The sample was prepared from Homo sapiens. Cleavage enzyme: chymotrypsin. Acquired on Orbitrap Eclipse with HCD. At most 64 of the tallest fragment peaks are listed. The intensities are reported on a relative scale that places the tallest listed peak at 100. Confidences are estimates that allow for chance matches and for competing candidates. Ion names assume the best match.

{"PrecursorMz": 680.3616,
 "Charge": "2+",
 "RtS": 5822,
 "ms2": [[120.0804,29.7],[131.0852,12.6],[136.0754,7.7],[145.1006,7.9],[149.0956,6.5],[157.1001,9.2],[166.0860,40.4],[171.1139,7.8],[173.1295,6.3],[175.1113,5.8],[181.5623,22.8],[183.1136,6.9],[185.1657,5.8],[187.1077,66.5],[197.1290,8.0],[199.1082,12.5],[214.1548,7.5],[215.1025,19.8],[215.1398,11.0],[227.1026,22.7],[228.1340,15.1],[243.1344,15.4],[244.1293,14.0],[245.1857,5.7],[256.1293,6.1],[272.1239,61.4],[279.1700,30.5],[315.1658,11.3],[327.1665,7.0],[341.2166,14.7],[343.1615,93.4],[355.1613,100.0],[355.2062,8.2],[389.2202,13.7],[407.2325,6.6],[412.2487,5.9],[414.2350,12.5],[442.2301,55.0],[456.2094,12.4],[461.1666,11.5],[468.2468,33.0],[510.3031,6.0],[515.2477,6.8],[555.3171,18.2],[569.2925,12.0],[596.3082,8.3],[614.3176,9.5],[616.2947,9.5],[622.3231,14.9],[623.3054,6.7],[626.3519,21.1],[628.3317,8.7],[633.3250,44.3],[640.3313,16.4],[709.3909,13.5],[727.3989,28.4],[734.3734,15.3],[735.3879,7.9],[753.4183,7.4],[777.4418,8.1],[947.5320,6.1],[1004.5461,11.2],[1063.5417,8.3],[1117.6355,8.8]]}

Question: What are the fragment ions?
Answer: 166.0860 -> y1 +F; 279.1700 -> y2 +L; 407.2325 -> y3 +Q; 633.3250 -> y5 +PE; 734.3734 -> y6 +T; 215.1025 -> b2 +DV; 272.1239 -> b3 +G; 343.1615 -> b4 +A; 442.2301 -> b5 +V; 555.3171 -> b6 +I; 626.3519 -> b7 +A; 727.3989 -> b8 +T; 389.2202 -> y3-H2O; 616.2947 -> y5-NH3; 709.3909 -> b8-H2O; 1063.5417 -> b11-H2O; 187.1077 -> a2; 244.1293 -> a3; 315.1658 -> a4; 414.2350 -> a5; 171.1139 -> internal AV; 199.1082 -> internal TP; 227.1026 -> internal PE; 228.1340 -> internal VGA; 341.2166 -> internal GAVI; 355.1613 -> internal PEQ; 456.2094 -> internal TPEQ; 468.2468 -> internal PEQL; 120.0804 -> immonium F

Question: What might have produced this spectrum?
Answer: DVGAVIATPEQLF - very strong

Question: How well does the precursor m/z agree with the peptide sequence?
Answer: With a calculated m/z of 680.3614, the error comes to +0.3 ppm.

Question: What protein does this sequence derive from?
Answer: Versican core protein (VCAN, P13611), residues 174 to 186.